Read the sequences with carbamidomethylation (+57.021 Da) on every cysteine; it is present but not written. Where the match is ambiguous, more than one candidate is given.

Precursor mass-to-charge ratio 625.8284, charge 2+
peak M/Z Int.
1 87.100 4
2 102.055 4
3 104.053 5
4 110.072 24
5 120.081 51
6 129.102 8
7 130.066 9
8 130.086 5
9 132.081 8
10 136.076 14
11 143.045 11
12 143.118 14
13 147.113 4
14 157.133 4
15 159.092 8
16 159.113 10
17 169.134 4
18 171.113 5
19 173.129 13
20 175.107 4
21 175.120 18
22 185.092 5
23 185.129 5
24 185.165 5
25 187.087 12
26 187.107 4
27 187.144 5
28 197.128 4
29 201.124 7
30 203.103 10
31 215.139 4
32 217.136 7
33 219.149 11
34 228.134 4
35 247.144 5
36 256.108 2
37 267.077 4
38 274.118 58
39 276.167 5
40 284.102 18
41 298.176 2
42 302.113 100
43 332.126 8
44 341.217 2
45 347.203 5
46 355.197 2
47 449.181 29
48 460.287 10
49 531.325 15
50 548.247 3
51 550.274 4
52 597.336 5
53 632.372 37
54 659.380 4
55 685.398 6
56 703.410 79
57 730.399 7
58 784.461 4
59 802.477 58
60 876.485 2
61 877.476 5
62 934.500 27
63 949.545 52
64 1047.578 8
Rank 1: DWFVATALATR
Assignment confidence: 99%
Close rivals: none
Modifications: none
Explained intensity: 68%
Bonds covered: 9 of 10
Neutral mass: 1249.642 Da
Residues whose order the peaks leave open: D1-W2
What each peak is: 120.081 imm F; 143.118 internal VA-CO; 157.133 internal AL-CO; 159.092 imm W; 171.113 internal VA; 175.120 y1; 185.129 internal AL; 219.149 internal FV-CO; 247.144 internal FV; 274.118 a2; 276.167 y2; 284.102 b2-H2O; 302.113 b2; 347.203 y3; 449.181 b3; 460.287 y4; 531.325 y5; 548.247 b4; 632.372 y6; 685.398 y7-H2O; 703.410 y7; 784.461 y8-H2O; 802.477 y8; 949.545 y9

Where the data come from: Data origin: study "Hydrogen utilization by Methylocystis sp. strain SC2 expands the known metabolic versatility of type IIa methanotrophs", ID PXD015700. organism=Methylocystis hydrogenophila. Conditions of this sample: strain: SC2; material: cells. Digestion was done with trypsin. The instrument in this experiment was Q Exactive.